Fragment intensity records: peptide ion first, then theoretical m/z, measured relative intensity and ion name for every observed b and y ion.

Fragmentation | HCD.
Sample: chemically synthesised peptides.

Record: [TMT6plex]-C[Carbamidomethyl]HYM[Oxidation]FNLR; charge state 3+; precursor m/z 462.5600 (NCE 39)
[175.119,310] <y1>
[264.134,380] <b2^2>
[288.203,110] <y2>
[345.665,220] <b3^2>
[390.201,670] <b1>
[402.246,190] <y3>
[419.183,120] <b4^2>
[498.740,10] <y7^2>
[527.260,1000] <b2>
[549.314,490] <y4>
[549.739,10] <b6^2>
[690.323,50] <b3>
[696.350,70] <y5>
[859.413,10] <y6>

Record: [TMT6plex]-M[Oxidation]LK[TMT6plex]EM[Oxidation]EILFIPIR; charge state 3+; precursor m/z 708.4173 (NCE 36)
[175.119,1000] <y1>
[288.203,20] <y2>
[377.206,90] <b1>
[385.256,380] <y3>
[424.277,60] <b3^2>
[488.799,110] <b4^2>
[490.290,30] <b2>
[498.340,170] <y4>
[562.316,30] <b5^2>
[626.838,130] <b6^2>
[645.408,310] <y5>
[683.380,140] <b7^2>
[739.922,210] <b8^2>
[758.492,300] <y6>
[813.456,270] <b9^2>
[817.481,70] <y11^2>
[869.998,80] <b10^2>
[871.576,210] <y7>
[874.023,70] <y12^2>
[918.524,20] <b11^2>
[975.066,20] <b12^2>
[1000.619,140] <y8>
[1147.654,30] <y9>
[1276.697,20] <y10>

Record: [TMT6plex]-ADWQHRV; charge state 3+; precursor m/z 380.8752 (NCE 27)
[206.127,130] <y3^2>
[270.156,20] <y4^2>
[274.187,110] <y2>
[301.207,60] <b1>
[363.196,120] <y5^2>
[411.246,740] <y3>
[416.234,1000] <b2>
[420.709,10] <y6^2>
[434.219,20] <b5^2>
[512.270,20] <b6^2>
[539.305,210] <y4>
[602.314,190] <b3>
[730.372,70] <b4>

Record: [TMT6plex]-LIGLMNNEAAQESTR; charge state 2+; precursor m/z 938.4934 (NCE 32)
[175.119,200] <y1>
[276.167,50] <y2>
[343.254,1000] <b1>
[363.199,260] <y3>
[456.338,650] <b2>
[492.241,70] <y4>
[513.360,330] <b3>
[620.300,70] <y5>
[626.444,400] <b4>
[691.337,100] <y6>
[757.484,230] <b5>
[762.374,290] <y7>
[767.370,30] <y14^2>
[871.527,140] <b6>
[891.417,100] <y8>
[985.570,90] <b7>
[1005.460,130] <y9>
[1114.613,200] <b8>
[1119.503,250] <y10>
[1185.650,150] <b9>
[1250.543,340] <y11>
[1256.687,140] <b10>
[1363.627,120] <y12>
[1384.746,70] <b11>
[1420.649,710] <y13>
[1513.788,80] <b12>
[1533.733,520] <y14>
[1600.820,20] <b13>
[1701.868,60] <b14>

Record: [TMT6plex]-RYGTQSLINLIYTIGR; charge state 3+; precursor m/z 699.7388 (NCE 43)
[175.119,430] <y1>
[193.639,40] <b1^2>
[232.140,130] <y2>
[345.224,110] <y3>
[354.206,50] <b4^2>
[386.271,60] <b1>
[418.235,270] <b5^2>
[446.272,240] <y4>
[461.751,790] <b6^2>
[518.293,680] <b7^2>
[574.835,370] <b8^2>
[609.336,720] <y5>
[631.856,1000] <b9^2>
[688.398,280] <b10^2>
[707.404,40] <b4>
[722.420,470] <y6>
[744.940,50] <b11^2>
[835.504,260] <y7>
[922.494,200] <b6>
[949.547,460] <y8>
[1035.578,130] <b7>
[1062.631,140] <y9>
[1262.705,80] <b9>

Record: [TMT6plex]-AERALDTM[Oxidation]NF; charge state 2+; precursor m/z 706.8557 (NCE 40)
[166.086,50] <y1>
[280.129,40] <y2>
[301.207,50] <b1>
[385.740,60] <b5^2>
[430.250,60] <b2>
[443.253,1000] <b6^2>
[493.777,130] <b7^2>
[567.295,20] <b8^2>
[586.351,30] <b3>
[657.388,20] <b4>
[770.472,20] <b5>
[885.499,90] <b6>
[986.547,20] <b7>

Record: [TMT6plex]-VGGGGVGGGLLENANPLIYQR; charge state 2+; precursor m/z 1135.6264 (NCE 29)
[175.119,440] <y1>
[303.178,180] <y2>
[329.239,890] <b1>
[386.260,260] <b2>
[443.282,190] <b3>
[466.241,770] <y3>
[500.303,190] <b4>
[557.324,310] <b5>
[579.325,230] <y4>
[656.393,660] <b6>
[692.409,60] <y5>
[713.414,260] <b7>
[770.436,190] <b8>
[789.462,930] <y6>
[827.457,220] <b9>
[903.505,310] <y7>
[940.541,510] <b10>
[943.000,20] <y19^2>
[971.511,50] <y20^2>
[974.542,220] <y8>
[1053.625,390] <b11>
[1088.585,680] <y9>
[1182.668,580] <b12>
[1217.627,360] <y10>
[1296.711,290] <b13>
[1330.711,290] <y11>
[1367.748,360] <b14>
[1443.795,100] <y12>
[1481.791,1000] <b15>
[1500.817,200] <y13>
[1557.838,250] <y14>
[1578.844,30] <b16>
[1614.860,810] <y15>
[1691.928,250] <b17>
[1713.928,120] <y16>
[1770.950,140] <y17>
[1805.012,370] <b18>
[1827.971,150] <y18>
[1884.993,170] <y19>
[1942.014,890] <y20>
[1968.075,70] <b19>

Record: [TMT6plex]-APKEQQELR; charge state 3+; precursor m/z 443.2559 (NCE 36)
[175.119,630] <y1>
[263.681,80] <b3^2>
[288.203,380] <y2>
[301.207,1000] <b1>
[328.202,150] <b4^2>
[337.185,50] <y5^2>
[392.232,20] <b5^2>
[398.260,110] <b2>
[417.246,190] <y3>
[465.754,30] <y7^2>
[514.280,100] <y8^2>
[526.355,130] <b3>
[545.304,350] <y4>
[673.363,270] <y5>
[802.405,190] <y6>
[930.500,20] <y7>
[1027.553,30] <y8>

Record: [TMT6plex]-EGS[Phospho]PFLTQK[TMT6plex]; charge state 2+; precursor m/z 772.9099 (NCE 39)
[359.213,580] <b1>
[376.276,1000] <y1>
[416.234,440] <b2>
[504.334,400] <y2>
[605.382,570] <y3>
[718.466,260] <y4>
[865.534,100] <y5>
[962.587,500] <y6>

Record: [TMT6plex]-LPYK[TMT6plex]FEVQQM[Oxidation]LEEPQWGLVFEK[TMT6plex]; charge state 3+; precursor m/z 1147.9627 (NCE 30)
[343.254,471] <b1>
[376.276,294] <y1>
[505.318,177] <y2>
[618.873,118] <b6^2>
[652.387,471] <y3>
[666.879,294] <y9^2>
[668.407,118] <b7^2>
[732.437,235] <b8^2>
[751.455,294] <y4>
[796.466,235] <b9^2>
[864.539,177] <y5>
[869.984,294] <b10^2>
[921.561,529] <y6>
[926.526,177] <b11^2>
[991.047,471] <b12^2>
[1055.568,824] <b13^2>
[1104.095,59] <b14^2>
[1107.640,353] <y7>
[1168.124,118] <b15^2>
[1235.699,59] <y8>
[1236.739,118] <b6>
[1261.164,59] <b16^2>
[1289.674,118] <b17^2>
[1332.751,1000] <y9>
[1335.808,118] <b7>
[1346.216,59] <b18^2>
[1395.751,59] <b19^2>
[1461.794,235] <y10>
[1463.866,118] <b8>
[1550.317,118] <y21^2>
[1590.837,118] <y11>
[1703.921,118] <y12>

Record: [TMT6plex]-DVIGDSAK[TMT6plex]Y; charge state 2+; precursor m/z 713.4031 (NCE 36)
[345.197,1000] <b1>
[444.266,730] <b2>
[539.339,250] <y2>
[557.350,370] <b3>
[610.376,130] <y3>
[614.371,130] <b4>
[622.866,130] <b8^2>
[697.408,640] <y4>
[729.398,820] <b5>
[812.435,120] <y5>
[816.430,190] <b6>
[869.457,570] <y6>
[887.467,170] <b7>
[982.541,310] <y7>
[1081.609,250] <y8>

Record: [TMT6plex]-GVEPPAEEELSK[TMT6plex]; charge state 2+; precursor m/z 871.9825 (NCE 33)
[287.192,150] <b1>
[376.276,160] <y1>
[386.260,300] <b2>
[463.308,170] <y2>
[515.303,1000] <b3>
[566.308,60] <y8^2>
[576.392,160] <y3>
[612.355,120] <b4>
[614.835,450] <y9^2>
[705.434,130] <y4>
[780.445,50] <b6>
[834.477,110] <y5>
[909.488,70] <b7>
[963.520,90] <y6>
[1034.557,70] <y7>
[1038.531,60] <b8>
[1131.609,190] <y8>
[1167.573,100] <b9>
[1228.662,830] <y9>
[1280.657,60] <b10>
[1357.705,100] <y10>
[1367.689,40] <b11>
[1456.773,10] <y11>

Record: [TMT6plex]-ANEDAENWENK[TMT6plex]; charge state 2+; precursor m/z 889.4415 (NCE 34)
[301.207,390] <b1>
[376.276,430] <y1>
[415.250,210] <b2>
[490.319,570] <y2>
[544.293,280] <b3>
[619.361,300] <y3>
[659.320,1000] <b4>
[730.357,160] <b5>
[805.441,220] <y4>
[859.399,330] <b6>
[919.484,240] <y5>
[973.442,220] <b7>
[1048.526,70] <y6>
[1119.563,320] <y7>
[1159.522,80] <b8>
[1234.590,80] <y8>
[1288.564,120] <b9>
[1363.633,30] <y9>
[1402.607,50] <b10>
[1477.676,50] <y10>

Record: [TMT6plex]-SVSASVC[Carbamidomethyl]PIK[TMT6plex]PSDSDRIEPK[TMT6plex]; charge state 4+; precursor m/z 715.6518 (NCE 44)
[237.168,40] <y2^2>
[317.202,540] <b1>
[376.276,390] <y1>
[416.271,330] <b2>
[436.282,220] <y5^2>
[473.328,930] <y2>
[503.303,440] <b3>
[537.311,220] <y7^2>
[574.340,580] <b4>
[577.333,10] <y11^3>
[594.825,10] <y8^2>
[602.371,130] <y3>
[638.341,10] <y9^2>
[647.379,40] <y13^3>
[661.372,1000] <b5>
[686.867,140] <y10^2>
[715.455,260] <y4>
[744.436,80] <b10^2>
[760.440,290] <b6>
[848.468,10] <y19^3>
[865.496,30] <y11^2>
[871.556,130] <y5>
[893.992,40] <b13^2>
[920.471,270] <b7>
[970.565,50] <y13^2>
[986.583,30] <y6>
[995.022,20] <b15^2>
[1017.524,20] <b8>
[1073.615,140] <y7>
[1130.608,40] <b9>
[1188.642,20] <y8>
[1275.674,40] <y9>
[1372.727,190] <y10>